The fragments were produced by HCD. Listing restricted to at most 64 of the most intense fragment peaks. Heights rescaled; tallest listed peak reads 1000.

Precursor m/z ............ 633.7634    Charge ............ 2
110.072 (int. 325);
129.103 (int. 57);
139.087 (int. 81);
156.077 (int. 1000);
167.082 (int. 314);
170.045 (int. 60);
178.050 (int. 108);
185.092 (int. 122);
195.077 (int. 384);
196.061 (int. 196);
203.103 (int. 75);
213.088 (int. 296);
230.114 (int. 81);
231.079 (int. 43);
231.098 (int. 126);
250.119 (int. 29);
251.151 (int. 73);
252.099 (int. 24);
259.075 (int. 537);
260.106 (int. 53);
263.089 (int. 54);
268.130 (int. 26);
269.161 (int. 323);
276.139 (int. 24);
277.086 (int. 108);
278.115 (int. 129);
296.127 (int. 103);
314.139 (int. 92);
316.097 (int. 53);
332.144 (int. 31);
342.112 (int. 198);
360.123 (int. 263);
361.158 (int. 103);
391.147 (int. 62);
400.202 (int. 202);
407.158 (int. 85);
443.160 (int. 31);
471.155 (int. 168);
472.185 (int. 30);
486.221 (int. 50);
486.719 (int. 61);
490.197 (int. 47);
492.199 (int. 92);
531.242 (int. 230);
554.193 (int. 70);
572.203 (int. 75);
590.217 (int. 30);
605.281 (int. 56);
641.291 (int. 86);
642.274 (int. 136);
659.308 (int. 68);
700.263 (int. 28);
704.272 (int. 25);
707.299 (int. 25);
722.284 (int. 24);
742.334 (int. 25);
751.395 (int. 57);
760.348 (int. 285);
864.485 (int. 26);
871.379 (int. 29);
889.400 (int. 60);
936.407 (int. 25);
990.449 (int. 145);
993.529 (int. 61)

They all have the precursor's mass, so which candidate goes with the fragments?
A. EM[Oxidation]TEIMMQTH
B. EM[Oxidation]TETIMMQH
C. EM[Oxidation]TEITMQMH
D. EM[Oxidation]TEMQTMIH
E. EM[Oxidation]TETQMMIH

The peptide is EM[Oxidation]TETQMMIH (E). Compare the matched b and y ions: 5 for A, 6 for B, 5 for C, 7 for D and 9 for E.

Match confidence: 99%
Peak annotations: 110.07 -> Imm-H, 156.08 -> y1, 203.10 -> internal TE-CO, 213.09 -> b2-CH4SO, 230.11 -> internal TQ, 231.10 -> internal TE, 251.15 -> y2-H2O, 259.08 -> b2-H2O, 260.11 -> internal QM, 263.09 -> internal MM, 269.16 -> y2, 277.09 -> b2, 332.14 -> internal TET, 360.12 -> b3-H2O, 391.15 -> internal QMM, 400.20 -> y3, 486.72 -> y8-H2O++, 490.20 -> internal ETQM, 492.20 -> internal TQMM, 531.24 -> y4, 590.22 -> b5-H2O, 642.27 -> y5-NH3, 659.31 -> y5, 742.33 -> y6-H2O, 760.35 -> y6, 871.38 -> y7-H2O, 889.40 -> y7, 990.45 -> y8